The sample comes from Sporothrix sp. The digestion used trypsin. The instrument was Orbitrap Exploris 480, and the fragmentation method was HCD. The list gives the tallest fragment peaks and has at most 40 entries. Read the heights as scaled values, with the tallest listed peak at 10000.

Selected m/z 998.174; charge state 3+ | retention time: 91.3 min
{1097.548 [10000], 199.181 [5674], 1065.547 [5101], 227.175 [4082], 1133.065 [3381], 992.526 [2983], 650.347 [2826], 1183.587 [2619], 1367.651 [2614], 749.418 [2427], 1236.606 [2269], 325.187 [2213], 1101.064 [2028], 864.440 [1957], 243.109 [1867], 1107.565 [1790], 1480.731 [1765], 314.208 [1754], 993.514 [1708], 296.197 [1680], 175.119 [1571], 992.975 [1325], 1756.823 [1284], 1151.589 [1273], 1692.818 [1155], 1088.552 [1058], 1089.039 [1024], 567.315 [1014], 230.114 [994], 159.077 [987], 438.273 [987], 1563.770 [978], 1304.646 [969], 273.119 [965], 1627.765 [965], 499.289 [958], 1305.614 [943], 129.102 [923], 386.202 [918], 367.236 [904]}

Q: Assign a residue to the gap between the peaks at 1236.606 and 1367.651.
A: The gap is 131.045, which matches methionine (M), residue mass 131.040.

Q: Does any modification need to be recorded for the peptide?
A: Yes, namely oxidation on M14.

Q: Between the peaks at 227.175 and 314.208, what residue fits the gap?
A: The separation is 87.033, consistent with serine (S) at residue mass 87.032.

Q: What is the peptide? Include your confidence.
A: ILSANQTAPLNIEM(+15.99)LMDDKDVSTSLTR, near certain

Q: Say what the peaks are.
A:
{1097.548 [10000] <y19 2+>, 199.181 [5674] <a2>, 1065.547 [5101] <y19-CH4SO 2+>, 227.175 [4082] <b2>, 1133.065 [3381] <y20 2+>, 992.526 [2983] <b10-NH3>, 650.347 [2826] <?>, 1183.587 [2619] <y21 2+>, 1367.651 [2614] <y12>, 749.418 [2427] <?>, 1236.606 [2269] <y11>, 325.187 [2213] <int(PLN)>, 1101.064 [2028] <y20-CH4SO 2+>, 864.440 [1957] <?>, 243.109 [1867] <int(NQ)>, 1107.565 [1790] <?>, 1480.731 [1765] <y13>, 314.208 [1754] <b3>, 993.514 [1708] <?>, 296.197 [1680] <b3-H2O>, 175.119 [1571] <y1>, 992.975 [1325] <?>, 1756.823 [1284] <y15>, 1151.589 [1273] <y21-CH4SO 2+>, 1692.818 [1155] <y15-CH4SO>, 1088.552 [1058] <y19-H2O 2+>, 1089.039 [1024] <y19-NH3 2+>, 567.315 [1014] <int(PLNIE)>, 230.114 [994] <int(QT)>, 159.077 [987] <int(SA)>, 438.273 [987] <int(PLNI)>, 1563.770 [978] <y14-CH4SO>, 1304.646 [969] <y23 2+>, 273.119 [965] <int(SAN)>, 1627.765 [965] <y14>, 499.289 [958] <b5>, 1305.614 [943] <?>, 129.102 [923] <?>, 386.202 [918] <int(LSAN)>, 367.236 [904] <b4-H2O>}

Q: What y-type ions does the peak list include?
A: y1, y11, y12, y13, y14, y15, y19, y20, y21 and y23.

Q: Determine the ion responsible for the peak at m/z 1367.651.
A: At m/z 1367.651: y12, corresponding to the last 12 residues (MDDKDVSTSLTR), charge 1+.